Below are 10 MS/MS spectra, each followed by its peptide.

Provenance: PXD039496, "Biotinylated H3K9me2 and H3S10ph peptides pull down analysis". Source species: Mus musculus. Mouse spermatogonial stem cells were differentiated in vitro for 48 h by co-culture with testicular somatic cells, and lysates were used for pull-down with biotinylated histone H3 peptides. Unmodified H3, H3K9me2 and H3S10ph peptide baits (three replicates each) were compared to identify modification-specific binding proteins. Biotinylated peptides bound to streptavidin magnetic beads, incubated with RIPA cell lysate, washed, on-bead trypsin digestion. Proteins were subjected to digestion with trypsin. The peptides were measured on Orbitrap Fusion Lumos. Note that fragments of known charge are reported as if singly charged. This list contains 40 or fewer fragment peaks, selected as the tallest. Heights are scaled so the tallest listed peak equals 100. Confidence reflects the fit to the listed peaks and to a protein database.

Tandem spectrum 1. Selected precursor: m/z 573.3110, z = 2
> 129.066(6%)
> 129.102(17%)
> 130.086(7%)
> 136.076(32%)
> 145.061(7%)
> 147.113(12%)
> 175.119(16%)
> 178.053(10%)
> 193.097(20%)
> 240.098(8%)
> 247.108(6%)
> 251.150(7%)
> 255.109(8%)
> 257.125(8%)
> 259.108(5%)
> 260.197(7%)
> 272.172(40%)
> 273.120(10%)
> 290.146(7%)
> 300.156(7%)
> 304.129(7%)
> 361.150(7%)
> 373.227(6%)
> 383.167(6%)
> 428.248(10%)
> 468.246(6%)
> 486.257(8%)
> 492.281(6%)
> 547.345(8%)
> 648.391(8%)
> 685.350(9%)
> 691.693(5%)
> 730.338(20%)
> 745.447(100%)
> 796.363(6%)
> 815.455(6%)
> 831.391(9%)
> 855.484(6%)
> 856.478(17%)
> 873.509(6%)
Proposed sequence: GSQQPTSSLLK (99%)
Formula: C48H84N14O18
Precursor error: -1.2 ppm
Share of listed intensity explained: 51%
Backbone bonds with an ion: 7 of 10
Protein: Transcription termination factor 1 (Ttf1, Q62187)
Matched peaks: y1 at 147.113 | y2 at 260.197 | y5 at 547.345 | y6 at 648.391 | y7 at 745.447 | y7++ at 373.227 | y8 at 873.509 | b2 at 145.061 | b3 at 273.120 | y1-H2O at 129.102 | y1-NH3 at 130.086 | y8-NH3 at 856.478 | y8-H2O++ at 428.248 | y9-H2O++ at 492.281 | b3-H2O at 255.109 | b4-H2O at 383.167 | int(QQ) at 257.125 | int(PTSSL) at 486.257

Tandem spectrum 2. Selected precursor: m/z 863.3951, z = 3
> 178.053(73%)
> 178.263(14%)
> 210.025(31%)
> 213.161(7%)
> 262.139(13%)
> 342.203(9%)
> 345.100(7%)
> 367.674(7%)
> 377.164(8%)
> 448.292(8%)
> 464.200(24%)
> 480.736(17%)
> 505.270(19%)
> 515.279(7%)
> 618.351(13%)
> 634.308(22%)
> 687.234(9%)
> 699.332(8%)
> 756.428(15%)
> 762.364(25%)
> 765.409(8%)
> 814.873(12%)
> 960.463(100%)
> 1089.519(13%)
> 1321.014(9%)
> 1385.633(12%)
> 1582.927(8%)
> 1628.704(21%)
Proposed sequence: KSDLAQLGGGGGGGDDNEPTGAGISDDK (90%)
Formula: C103H166N32O46
Precursor error: +0.0 ppm
Share of listed intensity explained: 56%
Backbone bonds with an ion: 10 of 27
Protein: Deoxynucleotidyltransferase terminal-interacting protein 2 (Dnttip2, Q8R2M2)
Matched peaks: y2 at 262.139 | y3 at 377.164 | y4 at 464.200 | y6 at 634.308 | y8 at 762.364 | y10 at 960.463 | y10++ at 480.736 | y11 at 1089.519 | b5 at 515.279 | b7 at 756.428 | b16 at 1385.633 | b18 at 1628.704 | b18++ at 814.873

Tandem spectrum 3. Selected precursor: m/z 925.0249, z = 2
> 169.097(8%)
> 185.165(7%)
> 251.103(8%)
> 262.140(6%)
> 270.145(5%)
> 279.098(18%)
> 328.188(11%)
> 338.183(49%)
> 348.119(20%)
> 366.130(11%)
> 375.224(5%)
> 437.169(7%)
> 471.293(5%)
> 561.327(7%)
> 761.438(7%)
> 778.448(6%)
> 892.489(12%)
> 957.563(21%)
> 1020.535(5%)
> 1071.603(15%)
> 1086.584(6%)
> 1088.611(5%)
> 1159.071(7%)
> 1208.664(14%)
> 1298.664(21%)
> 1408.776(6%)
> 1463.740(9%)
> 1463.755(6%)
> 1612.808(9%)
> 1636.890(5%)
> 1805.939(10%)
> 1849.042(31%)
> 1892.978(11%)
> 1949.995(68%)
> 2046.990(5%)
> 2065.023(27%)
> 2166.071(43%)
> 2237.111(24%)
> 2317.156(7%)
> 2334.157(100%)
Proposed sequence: LVDISLHNPVSISVLDK (99%)
Formula: C83H141N21O26
Precursor error: -0.2 ppm
Share of listed intensity explained: 25%
Backbone bonds with an ion: 10 of 16
Protein: ATP-dependent DNA helicase DDX31 (Ddx31, Q6NZQ2)
Matched peaks: y2 at 262.140 | y3 at 375.224 | y5 at 561.327 | y7 at 761.438 | y9 at 957.563 | y10 at 1071.603 | y11 at 1208.664 | y13 at 1408.776 | y15 at 1636.890 | b3 at 328.188 | b7 at 778.448 | b8 at 892.489 | b10 at 1088.611 | a2 at 185.165 | prec at 1849.042

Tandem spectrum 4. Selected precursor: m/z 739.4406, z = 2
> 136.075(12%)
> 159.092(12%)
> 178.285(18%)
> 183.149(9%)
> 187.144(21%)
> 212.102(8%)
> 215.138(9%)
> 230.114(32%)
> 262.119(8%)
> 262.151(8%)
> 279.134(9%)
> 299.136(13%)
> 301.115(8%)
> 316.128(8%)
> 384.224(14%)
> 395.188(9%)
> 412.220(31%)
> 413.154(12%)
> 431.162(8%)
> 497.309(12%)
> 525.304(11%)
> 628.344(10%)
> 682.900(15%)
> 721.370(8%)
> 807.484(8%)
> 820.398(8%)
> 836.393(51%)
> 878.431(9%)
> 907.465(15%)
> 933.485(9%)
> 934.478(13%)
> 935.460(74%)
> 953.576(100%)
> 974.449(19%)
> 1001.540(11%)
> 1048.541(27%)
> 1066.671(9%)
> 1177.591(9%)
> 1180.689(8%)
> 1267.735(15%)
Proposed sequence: LPSNLPQLQNLIK (90%)
Formula: C67H116N18O19
Precursor error: +0.2 ppm
Share of listed intensity explained: 34%
Backbone bonds with an ion: 4 of 12
Protein: Protein SDA1 homolog (Sdad1, Q80UZ2)
Matched peaks: y8 at 953.576 | y9 at 1066.671 | y11 at 1267.735 | y12++ at 682.900 | b4 at 412.220 | b5 at 525.304 | b4-NH3 at 395.188 | a2 at 183.149 | a4 at 384.224 | a5 at 497.309 | int(PSN) at 299.136

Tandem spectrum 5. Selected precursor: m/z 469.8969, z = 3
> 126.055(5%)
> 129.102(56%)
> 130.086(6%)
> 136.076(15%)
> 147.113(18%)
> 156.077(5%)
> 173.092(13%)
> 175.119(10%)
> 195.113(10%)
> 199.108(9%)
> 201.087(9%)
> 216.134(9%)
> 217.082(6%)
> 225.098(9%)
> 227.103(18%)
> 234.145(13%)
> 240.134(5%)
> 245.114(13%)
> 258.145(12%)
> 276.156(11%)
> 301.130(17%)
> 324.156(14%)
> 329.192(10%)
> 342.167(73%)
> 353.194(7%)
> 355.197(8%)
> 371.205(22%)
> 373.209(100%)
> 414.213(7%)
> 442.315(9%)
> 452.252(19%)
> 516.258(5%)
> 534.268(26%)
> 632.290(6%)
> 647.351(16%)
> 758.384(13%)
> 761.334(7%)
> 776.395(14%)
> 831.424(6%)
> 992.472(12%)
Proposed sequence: SKAESEELYHSK (99%)
Formula: C60H94N16O23
Precursor error: +0.8 ppm
Share of listed intensity explained: 41%
Backbone bonds with an ion: 8 of 11
Protein: Keratin, type II cytoskeletal 2 epidermal (Krt2, Q3TTY5)
Matched peaks: y1 at 147.113 | y2 at 234.145 | y3 at 371.205 | y4 at 534.268 | y5 at 647.351 | y6 at 776.395 | y8 at 992.472 | b2 at 216.134 | b6 at 632.290 | b7 at 761.334 | y1-H2O at 129.102 | y1-NH3 at 130.086 | y3-H2O at 353.194 | y4-H2O at 516.258 | y6-H2O at 758.384 | b2-NH3 at 199.108 | int(LYH) at 414.213 | immonium Y at 136.076

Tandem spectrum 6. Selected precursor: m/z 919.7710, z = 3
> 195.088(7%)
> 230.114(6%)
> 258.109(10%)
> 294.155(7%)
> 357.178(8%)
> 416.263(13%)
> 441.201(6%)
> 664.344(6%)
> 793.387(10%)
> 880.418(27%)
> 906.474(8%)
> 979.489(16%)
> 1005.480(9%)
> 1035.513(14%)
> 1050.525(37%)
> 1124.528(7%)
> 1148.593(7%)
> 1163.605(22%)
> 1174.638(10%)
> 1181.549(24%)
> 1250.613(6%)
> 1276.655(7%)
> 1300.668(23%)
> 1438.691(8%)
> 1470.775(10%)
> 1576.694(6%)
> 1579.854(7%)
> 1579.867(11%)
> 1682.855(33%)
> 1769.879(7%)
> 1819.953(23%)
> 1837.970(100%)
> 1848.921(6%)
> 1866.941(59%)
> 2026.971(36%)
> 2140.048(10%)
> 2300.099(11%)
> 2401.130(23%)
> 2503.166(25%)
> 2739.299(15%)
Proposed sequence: QEVTC(+57.02)LC(+57.02)PSPDGLHLAVGYEDGAIR (99%)
Formula: C117H185N33O40S2
Precursor error: +0.5 ppm
Share of listed intensity explained: 57%
Backbone bonds with an ion: 15 of 24
Protein: WD repeat-containing protein 3 (Wdr3, Q8BHB4)
Matched peaks: y4 at 416.263 | y8 at 880.418 | y9 at 979.489 | y10 at 1050.525 | y11 at 1163.605 | y12 at 1300.668 | y14 at 1470.775 | y16 at 1682.855 | y17 at 1769.879 | y18 at 1866.941 | y19 at 2026.971 | y20 at 2140.048 | y21 at 2300.099 | y22 at 2401.130 | y23++ at 1250.613 | b2 at 258.109 | b3 at 357.178 | y18-H2O at 1848.921 | y19-NH3++ at 1005.480 | b4-NH3 at 441.201 | b14-H2O at 1576.694 | a2 at 230.114

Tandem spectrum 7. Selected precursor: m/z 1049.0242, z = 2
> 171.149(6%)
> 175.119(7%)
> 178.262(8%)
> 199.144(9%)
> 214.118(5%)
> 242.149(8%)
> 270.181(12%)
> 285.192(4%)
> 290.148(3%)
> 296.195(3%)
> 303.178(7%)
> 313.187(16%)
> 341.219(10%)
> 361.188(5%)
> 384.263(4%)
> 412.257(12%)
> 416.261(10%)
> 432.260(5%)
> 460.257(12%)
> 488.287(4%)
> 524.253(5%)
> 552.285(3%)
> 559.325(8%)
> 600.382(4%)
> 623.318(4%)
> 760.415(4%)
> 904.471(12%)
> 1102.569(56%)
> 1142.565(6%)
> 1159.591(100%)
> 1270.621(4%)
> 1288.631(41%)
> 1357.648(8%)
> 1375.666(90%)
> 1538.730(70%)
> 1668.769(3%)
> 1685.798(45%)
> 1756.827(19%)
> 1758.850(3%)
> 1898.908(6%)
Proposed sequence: VVAAAFYSEGPTGSC(+57.02)ALLQR (99%)
Formula: C92H145N25O29S
Precursor error: -1.1 ppm
Share of listed intensity explained: 92%
Backbone bonds with an ion: 15 of 19
Protein: ATP-dependent RNA helicase DDX51 (Ddx51, Q6P9R1)
Matched peaks: y1 at 175.119 | y2 at 303.178 | y3 at 416.261 | y5 at 600.382 | y6 at 760.415 | y8 at 904.471 | y10 at 1102.569 | y11 at 1159.591 | y12 at 1288.631 | y13 at 1375.666 | y14 at 1538.730 | y15 at 1685.798 | y16 at 1756.827 | y18 at 1898.908 | b2 at 199.144 | b3 at 270.181 | b4 at 341.219 | b5 at 412.257 | b6 at 559.325 | y11-NH3 at 1142.565 | y12-H2O at 1270.621 | y13-H2O at 1357.648 | y15-NH3 at 1668.769 | a2 at 171.149 | a5 at 384.263 | int(AAA) at 214.118 | int(LQ) at 242.149 | int(AAF) at 290.148 | int(VAAA) at 313.187 | int(AAAF) at 361.188

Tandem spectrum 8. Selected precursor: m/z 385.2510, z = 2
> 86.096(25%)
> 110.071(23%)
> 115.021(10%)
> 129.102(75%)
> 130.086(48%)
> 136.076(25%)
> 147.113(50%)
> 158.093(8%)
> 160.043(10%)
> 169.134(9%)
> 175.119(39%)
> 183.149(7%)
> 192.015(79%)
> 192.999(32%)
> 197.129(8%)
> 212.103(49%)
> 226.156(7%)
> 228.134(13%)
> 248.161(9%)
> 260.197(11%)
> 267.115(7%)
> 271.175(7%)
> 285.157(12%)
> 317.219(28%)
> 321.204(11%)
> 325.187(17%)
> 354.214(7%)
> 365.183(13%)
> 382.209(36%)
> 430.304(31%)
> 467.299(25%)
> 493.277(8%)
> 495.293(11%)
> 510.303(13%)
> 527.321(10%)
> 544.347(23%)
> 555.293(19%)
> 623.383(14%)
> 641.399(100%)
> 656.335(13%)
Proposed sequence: KPNLGLK (99%)
Formula: C35H64N10O9
Precursor error: +2.2 ppm
Share of listed intensity explained: 63%
Backbone bonds with an ion: 6 of 6
Protein: Tyrosine-protein kinase BAZ1B (Baz1b, Q9Z277)
Matched peaks: y1 at 147.113 | y2 at 260.197 | y3 at 317.219 | y4 at 430.304 | y5 at 544.347 | y6 at 641.399 | y6++ at 321.204 | b2 at 226.156 | b5 at 510.303 | b6 at 623.383 | y1-H2O at 129.102 | y1-NH3 at 130.086 | y5-NH3 at 527.321 | b5-NH3 at 493.277 | int(PN) at 212.103 | int(NL) at 228.134 | int(NLG) at 285.157 | int(PNL) at 325.187 | int(PNLG) at 382.209 | int(PNLGL) at 495.293 | immonium L/I at 86.096

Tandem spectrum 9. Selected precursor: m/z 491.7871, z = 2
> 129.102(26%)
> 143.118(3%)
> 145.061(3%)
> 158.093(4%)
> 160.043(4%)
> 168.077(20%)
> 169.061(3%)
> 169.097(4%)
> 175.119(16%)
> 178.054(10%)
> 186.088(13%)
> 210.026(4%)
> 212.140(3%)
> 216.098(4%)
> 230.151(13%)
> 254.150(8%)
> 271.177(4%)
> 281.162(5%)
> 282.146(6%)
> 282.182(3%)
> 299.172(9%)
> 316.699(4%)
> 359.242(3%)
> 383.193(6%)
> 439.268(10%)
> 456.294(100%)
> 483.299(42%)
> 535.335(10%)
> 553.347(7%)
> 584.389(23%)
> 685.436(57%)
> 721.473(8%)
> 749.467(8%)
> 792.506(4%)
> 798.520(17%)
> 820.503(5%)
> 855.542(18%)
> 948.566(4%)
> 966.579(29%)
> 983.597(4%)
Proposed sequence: RLPVSPVAGS (90%)
Formula: C43H75N13O13
Precursor error: -1.1 ppm
Share of listed intensity explained: 12%
Backbone bonds with an ion: 4 of 9
Protein: U3 small nucleolar RNA-interacting protein 2 (Rrp9, Q91WM3)
Matched peaks: b5 at 553.347 | b7 at 749.467 | b8 at 820.503 | b9++ at 439.268 | y2-H2O at 145.061 | y3-H2O at 216.098 | b5-H2O at 535.335 | b6-H2O++ at 316.699 | a7 at 721.473 | a8 at 792.506

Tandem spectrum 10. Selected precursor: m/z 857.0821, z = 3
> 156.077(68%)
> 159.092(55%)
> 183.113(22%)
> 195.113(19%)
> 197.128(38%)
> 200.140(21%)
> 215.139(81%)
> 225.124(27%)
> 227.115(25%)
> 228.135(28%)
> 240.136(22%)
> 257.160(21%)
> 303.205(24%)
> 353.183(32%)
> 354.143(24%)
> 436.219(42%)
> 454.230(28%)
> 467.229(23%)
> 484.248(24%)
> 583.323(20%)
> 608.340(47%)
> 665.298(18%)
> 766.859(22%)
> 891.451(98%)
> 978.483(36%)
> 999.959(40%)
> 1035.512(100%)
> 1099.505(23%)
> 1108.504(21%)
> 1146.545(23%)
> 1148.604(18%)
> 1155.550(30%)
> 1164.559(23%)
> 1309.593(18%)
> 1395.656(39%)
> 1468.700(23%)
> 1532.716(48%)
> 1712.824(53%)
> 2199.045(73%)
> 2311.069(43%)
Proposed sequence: ELQTVSEHIHSC(+57.02)LGSPADSFAGVK (90%)
Formula: C110H173N31O38S
Precursor error: -1.3 ppm
Share of listed intensity explained: 55%
Backbone bonds with an ion: 10 of 23
Protein: Midasin (Mdn1, A2ANY6)
Matched peaks: y3 at 303.205 | y6 at 608.340 | y9 at 891.451 | y10 at 978.483 | y11 at 1035.512 | y12 at 1148.604 | y14 at 1395.656 | y15 at 1532.716 | y15++ at 766.859 | y19++ at 999.959 | y21 at 2199.045 | y22-NH3++ at 1155.550 | b2-H2O at 225.124 | b3-H2O at 353.183 | b4-H2O at 454.230 | a2 at 215.139 | int(AGV) at 228.135 | int(SEH) at 354.143